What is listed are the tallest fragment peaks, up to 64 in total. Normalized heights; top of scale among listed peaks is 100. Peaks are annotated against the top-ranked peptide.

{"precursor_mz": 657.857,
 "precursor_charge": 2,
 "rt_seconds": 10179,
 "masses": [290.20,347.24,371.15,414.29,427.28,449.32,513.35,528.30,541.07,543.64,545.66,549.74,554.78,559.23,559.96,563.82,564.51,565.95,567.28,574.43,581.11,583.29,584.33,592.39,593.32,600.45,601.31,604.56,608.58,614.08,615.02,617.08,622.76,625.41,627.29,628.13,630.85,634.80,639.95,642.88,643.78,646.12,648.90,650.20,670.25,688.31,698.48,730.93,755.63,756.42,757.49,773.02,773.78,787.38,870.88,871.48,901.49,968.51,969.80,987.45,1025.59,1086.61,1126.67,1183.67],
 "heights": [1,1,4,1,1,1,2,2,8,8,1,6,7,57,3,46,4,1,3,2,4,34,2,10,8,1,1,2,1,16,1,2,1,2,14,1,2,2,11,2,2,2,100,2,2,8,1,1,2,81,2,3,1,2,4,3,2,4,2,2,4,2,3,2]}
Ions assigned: y3 = 290.20, y6 = 559.23, y7 = 688.31, b4 = 627.29, b5 = 756.42, b7 = 968.51, b8 = 1025.59, b9 = 1126.67, y7-18 = 670.25, precursor-18^2 = 648.90, b4 isotope = 628.13, b5 isotope = 757.49
Rank 1: [TMT6plex]-ALNVEPDGTGL
Certainty: 0.99
Could also be: none
Modified residues: a TMT 6/10/11-plex tag on the N-terminus
Molecular formula: C54[13C]4H96N13[15N]O20
Monoisotopic mass: 1313.7030 Da
Explained intensity: 54%
Bond coverage: 5 of 10
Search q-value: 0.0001
Protein match: Peroxiredoxin-5, mitochondrial (Prdx5, Q9R063)
Species: Rattus norvegicus
Measured neutral mass: 1313.699 Da
Cleavage: one end was not made by the enzyme
Stretches of unproven order: A1-V4, P6-D7, G10-L11

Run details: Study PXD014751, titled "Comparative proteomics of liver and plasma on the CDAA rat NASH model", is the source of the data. Sampled organism(s): Rattus norvegicus. Sample details: strain: Han Wistar (RjHan:WI); time: 12 weeks on diet; diet: CDAA and CSAA animals mixed in one TMT plex. The digesting enzyme was trypsin. The instrument was Orbitrap Fusion Lumos, and the fragmentation method was CID. Low-resolution MS/MS; allow 0.5 m/z on fragment masses.